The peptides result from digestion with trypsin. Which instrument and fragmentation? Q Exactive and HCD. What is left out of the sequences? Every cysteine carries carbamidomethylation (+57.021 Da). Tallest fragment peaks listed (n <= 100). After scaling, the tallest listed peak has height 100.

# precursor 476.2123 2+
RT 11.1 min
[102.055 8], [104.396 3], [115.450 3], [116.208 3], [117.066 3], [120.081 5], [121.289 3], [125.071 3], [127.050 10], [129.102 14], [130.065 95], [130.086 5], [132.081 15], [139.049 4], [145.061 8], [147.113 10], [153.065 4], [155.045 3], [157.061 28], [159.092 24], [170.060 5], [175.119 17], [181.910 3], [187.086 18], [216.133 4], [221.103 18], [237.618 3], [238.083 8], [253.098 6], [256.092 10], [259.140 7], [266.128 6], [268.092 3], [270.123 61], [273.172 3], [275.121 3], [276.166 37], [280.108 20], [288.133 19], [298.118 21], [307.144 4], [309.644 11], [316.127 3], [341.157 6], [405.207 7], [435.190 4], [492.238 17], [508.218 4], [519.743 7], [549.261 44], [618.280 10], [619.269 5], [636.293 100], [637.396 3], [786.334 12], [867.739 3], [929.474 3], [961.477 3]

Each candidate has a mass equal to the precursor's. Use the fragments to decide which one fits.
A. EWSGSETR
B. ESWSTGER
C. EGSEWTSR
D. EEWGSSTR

Answer: A
Totals of matched b and y ions: 7 for A, 2 for B, 1 for C and 2 for D.

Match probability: 0.99
Annotation: a1 102.06; internal SG-CO 117.07; internal SG-H2O 127.05; internal SG 145.06; immonium W 159.09; y1 175.12; y4-H2O(2+) 237.62; y2-NH3 259.14; y5-H2O(2+) 266.13; y2 276.17; a2 288.13; b2-H2O 298.12; y6-H2O(2+) 309.64; b2 316.13; y3 405.21; y4 492.24; y5 549.26; y6-H2O 618.28; y6-NH3 619.27; y6 636.29